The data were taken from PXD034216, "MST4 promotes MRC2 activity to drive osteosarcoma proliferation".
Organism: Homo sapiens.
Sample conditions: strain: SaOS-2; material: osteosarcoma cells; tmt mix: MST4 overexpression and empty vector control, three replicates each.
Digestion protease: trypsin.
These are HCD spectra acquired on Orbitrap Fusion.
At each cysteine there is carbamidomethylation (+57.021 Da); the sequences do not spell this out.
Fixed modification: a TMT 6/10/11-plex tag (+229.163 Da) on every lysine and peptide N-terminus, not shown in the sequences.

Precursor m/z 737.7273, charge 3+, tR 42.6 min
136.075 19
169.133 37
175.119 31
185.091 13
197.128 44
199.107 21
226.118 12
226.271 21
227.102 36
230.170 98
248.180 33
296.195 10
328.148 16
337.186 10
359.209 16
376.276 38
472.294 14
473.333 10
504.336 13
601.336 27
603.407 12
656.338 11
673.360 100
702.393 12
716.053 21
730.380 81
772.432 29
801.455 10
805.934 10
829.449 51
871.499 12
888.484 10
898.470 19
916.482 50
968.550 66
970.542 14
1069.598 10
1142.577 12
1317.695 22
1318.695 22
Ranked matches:
- ELEEVSPETPVVPATTQR | 99%
Formula: C93[13C]4H160N23[15N]O34 | Calculated monoisotopic mass: 2210.1633 Da | Cleavages seen: 12 of 17 | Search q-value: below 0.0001 | Protein match: Plectin (PLEC, Q15149) | Position in protein: 144-161 | Measured neutral mass: 2210.160 Da
Annotation:
136.075 19 none
169.133 37 int PV-CO
175.119 31 y1
185.091 13 int SP
197.128 44 int PV
199.107 21 int TP
226.118 12 none
226.271 21 none
227.102 36 int PE
230.170 98 tag ion
248.180 33 none
296.195 10 int PVV
328.148 16 int PET
337.186 10 y6++
359.209 16 b1
376.276 38 none
472.294 14 b2
473.333 10 none
504.336 13 none
601.336 27 b3
603.407 12 none
656.338 11 y6-NH3
673.360 100 y6
702.393 12 none
716.053 21 none
730.380 81 b4
772.432 29 y7
801.455 10 a5
805.934 10 none
829.449 51 b5
871.499 12 y8
888.484 10 a6
898.470 19 b6-H2O
916.482 50 b6
968.550 66 y9
970.542 14 none
1069.598 10 y10
1142.577 12 b8
1317.695 22 none
1318.695 22 none